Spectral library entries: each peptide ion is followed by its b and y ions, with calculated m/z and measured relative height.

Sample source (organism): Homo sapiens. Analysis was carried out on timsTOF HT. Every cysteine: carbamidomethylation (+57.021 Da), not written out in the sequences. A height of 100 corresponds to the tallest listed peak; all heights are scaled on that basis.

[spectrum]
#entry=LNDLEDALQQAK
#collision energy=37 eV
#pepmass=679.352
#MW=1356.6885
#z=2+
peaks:
228.1343/73.6[b2] 343.1612/100.0[b3] 346.2085/37.4[y3] 456.2453/29.9[b4]
474.2671/30.5[y4] 585.2878/24.1[b5] 587.3511/45.4[y5] 658.3882/38.5[y6]
700.3148/37.4[b6] 771.3519/20.1[b7] 773.4152/61.5[y7] 884.4360/43.1[b8]
902.4578/57.5[y8] 1012.4946/24.7[b9] 1015.5419/59.8[y9] 1130.5688/16.7[y10]

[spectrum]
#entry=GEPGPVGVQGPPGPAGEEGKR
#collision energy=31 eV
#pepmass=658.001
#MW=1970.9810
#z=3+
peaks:
547.7831/100.0[y11(2+)] 718.3680/78.6[y15(2+)] 816.4286/42.8[y17(2+)] 843.4319/60.4[y8]
844.9394/39.6[y18(2+)] 878.4366/47.4[b10] 893.4658/66.2[y19(2+)] 900.4534/29.2[y9]
997.5062/18.8[y10]

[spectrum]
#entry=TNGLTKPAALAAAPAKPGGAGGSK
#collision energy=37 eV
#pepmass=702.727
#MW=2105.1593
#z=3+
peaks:
386.2034/54.5[b4] 415.2299/28.7[y10(2+)] 463.7563/66.8[y11(2+)] 484.2822/80.3[b10(2+)]
499.2749/100.0[y12(2+)] 519.8007/53.4[b11(2+)] 570.3120/94.9[y14(2+)] 626.8541/83.2[y15(2+)]
630.3206/39.3[y8] 712.3988/32.0[b7] 758.4155/16.3[y9] 829.4526/20.8[y10]
854.4730/25.9[b9] 926.5054/37.1[y11] 946.0416/45.5[y22(2+)] 967.5571/34.8[b10]
980.5342/43.3[b23(2+)] 997.5425/32.6[y12] 1038.5942/21.4[b11] 1180.6685/37.1[b13]

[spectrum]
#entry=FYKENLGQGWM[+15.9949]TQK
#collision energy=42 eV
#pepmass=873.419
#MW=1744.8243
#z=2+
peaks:
275.1714/94.4[y2] 376.2191/55.6[y3] 439.2340/86.1[b3] 523.2545/58.3[y4]
568.2766/94.4[b4] 709.3338/62.1[y5] 766.3552/100.0[y6] 795.4036/32.4[b6]
852.4250/32.4[b7] 894.4138/37.0[y7] 951.4353/43.5[y8] 980.4836/46.3[b8]
1064.5193/58.3[y9] 1178.5623/96.3[y10] 1307.6049/34.3[y11]

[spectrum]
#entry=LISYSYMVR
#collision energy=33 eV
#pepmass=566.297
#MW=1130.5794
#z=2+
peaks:
405.2278/100.0[y3] 568.2912/26.4[y4] 655.3232/96.8[y5] 818.3865/56.8[y6]
905.4186/26.4[y7] 1018.5026/96.8[y8]

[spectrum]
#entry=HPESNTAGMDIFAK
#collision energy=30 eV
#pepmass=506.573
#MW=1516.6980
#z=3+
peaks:
364.1616/25.2[b3] 365.2183/22.3[y3] 451.1936/40.3[b4] 478.3024/100.0[y4]
565.2365/51.1[b5] 593.3293/33.8[y5] 666.2842/76.3[b6] 724.3698/43.2[y6]
781.3913/88.5[y7] 794.3428/51.1[b8]

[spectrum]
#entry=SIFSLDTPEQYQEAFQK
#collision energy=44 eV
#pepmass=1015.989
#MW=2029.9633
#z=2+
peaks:
201.1234/62.0[b2] 422.2398/100.0[y3] 435.2238/35.4[b4] 493.2769/28.1[y4]
622.3195/62.0[y5] 663.3348/51.0[b6] 750.3781/44.8[y6] 764.3825/40.1[b7]
913.4414/64.6[y7] 1267.5953/29.2[y10] 1483.6699/12.0[y12]

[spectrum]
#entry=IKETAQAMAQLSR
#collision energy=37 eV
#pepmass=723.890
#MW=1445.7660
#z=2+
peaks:
371.2289/52.1[b3] 671.3723/38.5[b6] 705.3712/68.8[y6] 742.4094/55.2[b7]
776.4083/91.7[y7] 904.4669/100.0[y8] 975.5040/87.5[y9] 1076.5518/68.8[y10]
1205.5942/39.6[y11]

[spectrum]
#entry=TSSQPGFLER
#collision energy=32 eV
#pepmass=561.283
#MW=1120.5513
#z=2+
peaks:
189.0870/57.0[b2] 276.1190/47.3[b3] 404.1776/24.8[b4] 417.2456/38.6[y3]
564.3140/10.7[y4] 705.3203/13.4[b7] 718.3882/100.0[y6] 846.4468/14.1[y7]
933.4789/16.8[y8] 1020.5109/25.2[y9]

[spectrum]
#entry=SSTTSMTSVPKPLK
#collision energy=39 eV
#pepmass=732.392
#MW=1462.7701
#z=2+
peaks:
357.2496/33.2[y3] 582.3973/57.4[y5] 595.2392/49.5[b6] 681.4658/29.5[y6]
696.2869/100.0[b7] 768.4978/49.5[y7] 783.3189/64.2[b8] 869.5455/31.6[y8]
882.3873/47.4[b9] 1000.5859/44.2[y9] 1107.5350/61.6[b11] 1188.6656/30.5[y11]

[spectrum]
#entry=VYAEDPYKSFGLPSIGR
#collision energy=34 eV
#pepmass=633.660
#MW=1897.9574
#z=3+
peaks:
232.1404/40.0[y2] 265.1583/49.5[y5(2+)] 432.2565/14.5[y4] 483.7320/58.5[b8(2+)]
529.3093/100.0[y5] 629.2930/57.5[b11(2+)] 661.3668/37.5[y12(2+)] 675.2985/50.0[b6]
685.8350/20.0[b12(2+)] 699.4148/18.5[y7] 818.9201/26.0[y15(2+)] 834.4194/19.5[b15(2+)]
838.3618/36.0[b7] 846.4832/22.5[y8] 900.4518/42.5[y16(2+)] 933.5153/57.0[y9]
1061.6102/16.0[y10] 1257.5786/14.5[b11]

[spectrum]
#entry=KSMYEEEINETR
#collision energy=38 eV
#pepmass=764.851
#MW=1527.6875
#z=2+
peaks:
216.1343/100.0[b2] 347.1747/66.4[b3] 519.2521/79.8[y4] 632.3362/33.6[y5]
639.2807/69.2[b5] 761.3788/44.2[y6] 768.3232/50.0[b6] 890.4214/53.9[y7]
897.3658/42.3[b7] 1019.4640/30.8[y8] 1182.5273/30.8[y9] 1253.5354/51.9[b10]
1400.5999/54.8[y11]

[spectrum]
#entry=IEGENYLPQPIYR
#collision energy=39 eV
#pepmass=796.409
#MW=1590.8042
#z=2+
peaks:
243.1339/64.6[b2] 300.1554/39.6[b3] 338.1823/68.9[y2] 429.1980/39.6[b4]
548.3191/69.5[y4] 676.3777/39.6[y5] 706.3043/22.6[b6] 773.4305/100.0[y6]
819.3883/17.7[b7] 886.5145/22.6[y7] 916.4411/26.8[b8] 1044.4996/53.7[b9]
1049.5779/64.6[y8] 1163.6207/18.3[y9] 1292.6633/32.9[y10] 1349.6848/29.3[y11]